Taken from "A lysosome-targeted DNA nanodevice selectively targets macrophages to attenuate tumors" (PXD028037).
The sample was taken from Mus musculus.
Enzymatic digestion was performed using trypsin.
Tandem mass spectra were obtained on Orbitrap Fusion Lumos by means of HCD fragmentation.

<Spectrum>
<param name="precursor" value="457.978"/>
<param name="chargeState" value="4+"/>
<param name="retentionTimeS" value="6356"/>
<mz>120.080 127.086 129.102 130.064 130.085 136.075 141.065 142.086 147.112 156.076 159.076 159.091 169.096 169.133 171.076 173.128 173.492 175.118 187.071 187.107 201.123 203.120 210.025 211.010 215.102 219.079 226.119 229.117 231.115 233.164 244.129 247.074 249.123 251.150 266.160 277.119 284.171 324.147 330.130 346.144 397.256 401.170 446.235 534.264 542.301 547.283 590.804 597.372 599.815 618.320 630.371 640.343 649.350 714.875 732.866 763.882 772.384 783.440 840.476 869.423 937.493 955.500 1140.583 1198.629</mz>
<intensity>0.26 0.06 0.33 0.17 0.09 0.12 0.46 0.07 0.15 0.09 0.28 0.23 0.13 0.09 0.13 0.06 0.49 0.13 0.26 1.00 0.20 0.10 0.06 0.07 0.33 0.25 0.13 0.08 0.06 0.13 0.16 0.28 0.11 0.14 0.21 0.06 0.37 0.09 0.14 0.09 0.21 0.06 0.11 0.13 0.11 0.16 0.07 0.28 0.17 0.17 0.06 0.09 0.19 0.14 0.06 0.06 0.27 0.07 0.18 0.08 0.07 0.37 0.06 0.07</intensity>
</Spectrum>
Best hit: ADVDMVDKN(+0.98)GWSLLHK (confidence 99%)
Elemental formula: C80H125N21O26S; Monoisotopic mass: 1827.8825 Da; Explained intensity: 42%; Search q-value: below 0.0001; Protein match: Rabankyrin-5 (Ankfy1, Q810B6); Residues: 280-295; Protein's organism: Mus musculus; Precursor neutral mass: 1827.883 Da; Stretches of unproven order: A1-D2, S12-L13
Labelled peaks:
y8	955.500
y2	284.171
y1-H2O	129.102
y5	597.372
a2	159.076
y13++	772.384
b2	187.071
immonium W	159.091
y2-H2O	266.160
y3	397.256
y11++	649.350
y7	840.476
y10++	599.815
y1	147.112
y12++	714.875
internal-DVD	330.130
y9++	542.301
internal-VDM	346.144
y11-H2O++	640.343
y1-NH3	130.085
y10	1198.629
y6	783.440
y8-H2O	937.493
y10-H2O++	590.804
y13-NH3++	763.882
b4	401.170